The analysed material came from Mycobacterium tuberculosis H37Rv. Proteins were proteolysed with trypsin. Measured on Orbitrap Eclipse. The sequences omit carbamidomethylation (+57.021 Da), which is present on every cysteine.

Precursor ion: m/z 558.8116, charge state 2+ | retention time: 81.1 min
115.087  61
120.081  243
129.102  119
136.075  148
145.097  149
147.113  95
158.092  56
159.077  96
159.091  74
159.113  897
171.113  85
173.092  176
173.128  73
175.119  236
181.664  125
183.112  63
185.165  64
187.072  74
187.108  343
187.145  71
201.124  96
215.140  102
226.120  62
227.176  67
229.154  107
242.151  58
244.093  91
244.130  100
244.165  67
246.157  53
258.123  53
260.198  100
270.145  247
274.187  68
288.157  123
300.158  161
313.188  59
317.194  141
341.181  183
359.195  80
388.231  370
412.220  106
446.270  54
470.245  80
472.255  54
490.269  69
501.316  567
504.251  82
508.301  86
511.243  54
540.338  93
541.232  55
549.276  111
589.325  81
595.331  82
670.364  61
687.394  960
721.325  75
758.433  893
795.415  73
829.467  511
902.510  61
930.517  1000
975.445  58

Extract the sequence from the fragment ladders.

A neutral mass of 1115.609 Da follows from the precursor at m/z 558.8116 with charge 2+.

y series read C-terminus first; origin at water plus a proton (19.018):
y1 175.119: +156.101 = R
y2 246.157: +71.038 = A
y3 317.194: +71.037 = A
y4 388.231: +71.037 = A
y5 501.316: +113.085 = L/I
y6 687.394: +186.078 = W
y7 758.433: +71.039 = A
y8 829.467: +71.034 = A
y9 930.517: +101.050 = T
How far from the last y ion to MH+? 186.10 = a gap, perhaps W, or S + V

b ladder as read from the N-terminus, with a proton (1.007) as the base:
b2 187.108: +186.101 = a gap, perhaps S + V
b3 288.157: +101.049 = T
b4 359.195: +71.038 = A

These steps get as far as [186.101]TAAWLAAAR, leaving the gaps open. Leu and Ile weigh the same, so both are written L.

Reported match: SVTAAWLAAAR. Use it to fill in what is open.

SV accounts for the 186.101 gap (calc. 186.100).
The peptide's calculated mass is 1115.609 Da.

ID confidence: 0.99
Fragment assignments:
* 145.097 = internal TA-28
* 158.092 = y1-17
* 159.091 = immonium W
* 159.113 = a2
* 173.092 = internal TA
* 173.128 = internal VT-28
* 175.119 = y1
* 183.112 = internal VT-18
* 187.108 = b2
* 201.124 = internal VT
* 226.120 = internal TAA-18
* 244.130 = internal TAA
* 246.157 = y2
* 258.123 = internal AW
* 270.145 = b3-18
* 288.157 = b3
* 317.194 = y3
* 341.181 = b4-18
* 359.195 = b4
* 388.231 = y4
* 412.220 = b5-18
* 501.316 = y5
* 670.364 = y6-17
* 687.394 = y6
* 758.433 = y7
* 829.467 = y8
* 930.517 = y9